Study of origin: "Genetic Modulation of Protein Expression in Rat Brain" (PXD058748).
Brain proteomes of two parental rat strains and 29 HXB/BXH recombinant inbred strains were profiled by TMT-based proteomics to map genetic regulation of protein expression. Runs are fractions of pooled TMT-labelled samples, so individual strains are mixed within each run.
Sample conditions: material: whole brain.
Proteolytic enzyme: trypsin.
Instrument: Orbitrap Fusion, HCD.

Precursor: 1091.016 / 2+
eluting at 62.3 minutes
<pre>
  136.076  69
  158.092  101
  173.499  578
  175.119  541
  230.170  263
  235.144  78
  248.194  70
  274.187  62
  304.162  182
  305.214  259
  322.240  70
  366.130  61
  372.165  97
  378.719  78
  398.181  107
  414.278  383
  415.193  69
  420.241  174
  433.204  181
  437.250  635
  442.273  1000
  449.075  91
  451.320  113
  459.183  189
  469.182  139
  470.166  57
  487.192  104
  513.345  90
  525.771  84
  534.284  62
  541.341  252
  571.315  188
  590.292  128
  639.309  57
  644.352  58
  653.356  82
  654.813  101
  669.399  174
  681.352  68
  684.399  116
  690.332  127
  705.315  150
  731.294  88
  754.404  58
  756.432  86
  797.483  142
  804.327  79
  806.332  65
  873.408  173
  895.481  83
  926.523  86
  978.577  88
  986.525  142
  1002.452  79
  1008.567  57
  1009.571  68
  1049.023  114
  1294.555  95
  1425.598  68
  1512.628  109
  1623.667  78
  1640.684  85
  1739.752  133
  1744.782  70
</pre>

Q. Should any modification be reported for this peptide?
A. Yes, a TMTpro tag on the N-terminus.

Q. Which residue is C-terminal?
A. Arginine, i.e. R.

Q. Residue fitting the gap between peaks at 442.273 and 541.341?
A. Gap of 99.068 observed, consistent with residue mass 99.068 for valine (V).

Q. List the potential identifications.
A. [+304.2071]-HVQSMYEEAYSDYVR 0.99

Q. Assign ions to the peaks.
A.
m/z 175.119: y1
m/z 274.187: y2
m/z 437.250: y3
m/z 639.309: y5
m/z 873.408: y7
m/z 1002.452: y8
m/z 1294.555: y10
m/z 1425.598: y11
m/z 1512.628: y12
m/z 1640.684: y13
m/z 1739.752: y14
m/z 442.273: b1
m/z 541.341: b2
m/z 669.399: b3
m/z 756.432: b4
m/z 590.292: b7++
m/z 654.813: b8++
m/z 690.332: b9++
m/z 1744.782: b12
m/z 158.092: y1-NH3
m/z 1623.667: y13-NH3
m/z 414.278: a1
m/z 513.345: a2
m/z 366.130: internal YSD
m/z 136.076: Imm-Y
m/z 305.214: tag ion